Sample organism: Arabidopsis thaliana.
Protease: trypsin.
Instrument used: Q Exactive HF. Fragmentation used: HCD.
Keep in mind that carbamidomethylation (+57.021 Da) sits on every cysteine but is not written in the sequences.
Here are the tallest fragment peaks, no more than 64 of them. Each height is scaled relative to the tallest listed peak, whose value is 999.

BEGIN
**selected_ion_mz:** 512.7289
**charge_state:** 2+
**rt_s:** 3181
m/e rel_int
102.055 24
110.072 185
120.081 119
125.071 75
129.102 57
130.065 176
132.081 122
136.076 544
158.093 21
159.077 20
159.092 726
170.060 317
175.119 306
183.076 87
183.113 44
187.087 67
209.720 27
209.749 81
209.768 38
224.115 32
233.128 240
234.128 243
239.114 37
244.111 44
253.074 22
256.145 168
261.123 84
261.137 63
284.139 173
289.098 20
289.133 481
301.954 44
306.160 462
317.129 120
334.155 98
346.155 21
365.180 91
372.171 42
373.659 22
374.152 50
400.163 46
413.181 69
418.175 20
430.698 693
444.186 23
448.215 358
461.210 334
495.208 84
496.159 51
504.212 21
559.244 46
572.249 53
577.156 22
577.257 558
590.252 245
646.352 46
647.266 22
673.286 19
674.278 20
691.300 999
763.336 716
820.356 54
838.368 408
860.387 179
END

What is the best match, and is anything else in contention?
1. WFTEGNDR, firm, 99%

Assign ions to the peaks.
102.055 = immonium E; 120.081 = immonium F; 158.093 = y1-NH3+; 159.092 = immonium W; 175.119 = y1+; 306.160 = a2+; 334.155 = b2+; 346.155 = y6++; 444.186 = y4-NH3+; 461.210 = y4+; 504.212 = p-NH3++; 590.252 = y5+; 673.286 = y6-H2O+; 674.278 = y6-NH3+; 691.300 = y6+; 820.356 = y7-H2O+; 838.368 = y7+
Probable second peptide in the scan: YPWEGSER, charge 2, m/z 512.23; its peaks: 261.123 = b2+; 448.215 = y4+; 577.257 = y5+; 763.336 = y6+; 860.387 = y7+